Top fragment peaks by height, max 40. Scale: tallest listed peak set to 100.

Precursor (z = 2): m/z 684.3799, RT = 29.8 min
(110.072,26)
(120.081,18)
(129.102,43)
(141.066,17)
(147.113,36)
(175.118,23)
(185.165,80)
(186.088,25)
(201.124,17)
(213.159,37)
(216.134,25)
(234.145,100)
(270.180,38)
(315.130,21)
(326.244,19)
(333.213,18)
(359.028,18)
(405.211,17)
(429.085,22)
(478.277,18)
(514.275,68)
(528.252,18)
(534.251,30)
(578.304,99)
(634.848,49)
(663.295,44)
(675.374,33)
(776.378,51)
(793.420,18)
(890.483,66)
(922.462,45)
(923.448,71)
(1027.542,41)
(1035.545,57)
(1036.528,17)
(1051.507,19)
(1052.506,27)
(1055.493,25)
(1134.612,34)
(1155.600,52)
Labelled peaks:
147.113: y1
234.145: y2
333.213: y3
890.483: y8
1027.542: y9
514.275: y9 2+
1155.600: y11
578.304: y11 2+
634.848: y12 2+
213.159: b2
270.180: b3
478.277: b5
793.420: b8
922.462: b9
1035.545: b10
1134.612: b11
129.102: y1-H2O
216.134: y2-H2O
185.165: a2
675.374: precursor-H2O 2+
201.124: SI internal
110.072: H immonium
Best candidate: VIGAHSIDELVSK 99%
Modified residues: none; Chemical formula: C60H102N16O20; Error: -0.3 ppm; Matched intensity: 67%; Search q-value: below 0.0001; Source protein: 6-phosphogluconate dehydrogenase, decarboxylating (NEZAVI_LOCUS5388, A0A9P0ECU4); Location: 53-65; Organism: Nezara viridula; Measured neutral mass: 1366.745 Da
Apparently also in the isolation window: GGAEQFLEETER (2+, m/z 683.32): y1 175.118, b3 186.088, b4 315.130, y3 405.211, y4 534.251, y5 663.295, y6 776.378, y7 923.448, y8 1051.507

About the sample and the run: Species sampled: Nezara viridula. Recorded for this sample: material: salivary glands; sex and stage: mature female; extract: soluble protein extract, trypsin digest. Digestion protease: trypsin. MS instrument: Q Exactive Plus.